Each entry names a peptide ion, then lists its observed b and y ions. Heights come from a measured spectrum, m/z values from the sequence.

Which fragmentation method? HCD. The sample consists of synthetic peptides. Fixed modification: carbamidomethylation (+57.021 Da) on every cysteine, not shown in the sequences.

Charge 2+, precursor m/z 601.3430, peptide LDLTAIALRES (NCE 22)
106.050=2% [y1]
229.118=29% [b2]
235.092=11% [y2]
342.202=27% [b3]
344.703=1% [y6²⁺]
380.222=1% [y7²⁺]
391.194=36% [y3]
430.745=2% [y8²⁺]
443.250=29% [b4]
484.300=15% [b9²⁺]
487.287=22% [y9²⁺]
504.278=45% [y4]
514.287=45% [b5]
548.822=16% [b10²⁺]
575.315=100% [y5]
627.371=24% [b6]
688.399=85% [y6]
698.408=16% [b7]
759.436=62% [y7]
811.492=6% [b8]
860.484=48% [y8]
967.594=16% [b9]
973.568=16% [y9]
1088.595=7% [y10]
1096.636=1% [b10]

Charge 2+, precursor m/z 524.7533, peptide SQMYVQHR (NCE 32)
175.119=18% [y1]
216.098=87% [b2]
312.178=12% [y2]
347.138=15% [b3]
351.688=3% [y5²⁺]
417.208=12% [y6²⁺]
440.236=21% [y3]
510.202=3% [b4]
539.305=38% [y4]
702.368=69% [y5]
833.409=100% [y6]

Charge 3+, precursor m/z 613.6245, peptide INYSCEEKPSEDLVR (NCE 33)
175.119=15% [y1]
228.134=29% [b2]
274.187=2% [y2]
387.271=15% [y3]
391.198=3% [b3]
408.217=6% [y7²⁺]
472.264=6% [y8²⁺]
502.298=7% [y4]
536.785=1% [y9²⁺]
601.307=3% [y10²⁺]
631.341=3% [y5]
681.322=22% [y11²⁺]
718.373=10% [y6]
724.838=29% [y12²⁺]
806.370=31% [y13²⁺]
815.426=100% [y7]
863.391=22% [y14²⁺]
943.521=15% [y8]
1072.563=10% [y9]
1201.606=5% [y10]
1361.637=3% [y11]
1448.669=3% [y12]